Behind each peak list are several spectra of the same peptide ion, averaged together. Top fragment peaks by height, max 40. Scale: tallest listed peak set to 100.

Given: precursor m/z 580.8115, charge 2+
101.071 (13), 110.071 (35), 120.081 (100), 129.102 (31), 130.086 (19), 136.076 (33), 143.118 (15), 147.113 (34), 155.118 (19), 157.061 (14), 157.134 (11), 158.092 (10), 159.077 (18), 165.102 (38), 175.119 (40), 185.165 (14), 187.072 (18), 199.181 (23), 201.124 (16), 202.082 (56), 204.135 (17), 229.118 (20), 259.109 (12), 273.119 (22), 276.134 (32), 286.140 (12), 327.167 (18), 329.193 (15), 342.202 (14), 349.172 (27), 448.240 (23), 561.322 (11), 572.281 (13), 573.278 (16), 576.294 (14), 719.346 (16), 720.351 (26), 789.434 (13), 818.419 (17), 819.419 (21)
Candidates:
1. SNAVDLIVSDK: 99%
Modifications: none
Chemical formula: C49H85N13O19
Calculated monoisotopic mass: 1159.6085 Da
Bond coverage: 7 of 10
Order taken from the database: S1-N2, D5-L6, S9-D10
What each peak is: y1 (147.113), y3 (349.172), y4 (448.240), y5 (561.322), y7 (789.434), b2 (202.082), b3 (273.119), y1-H2O (129.102), y1-NH3 (130.086), y6-NH3^2+ (329.193), int. AVD (286.140), int. DLI (342.202)

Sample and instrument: The sample is from Escherichia coli. Tandem mass spectra were obtained by HCD.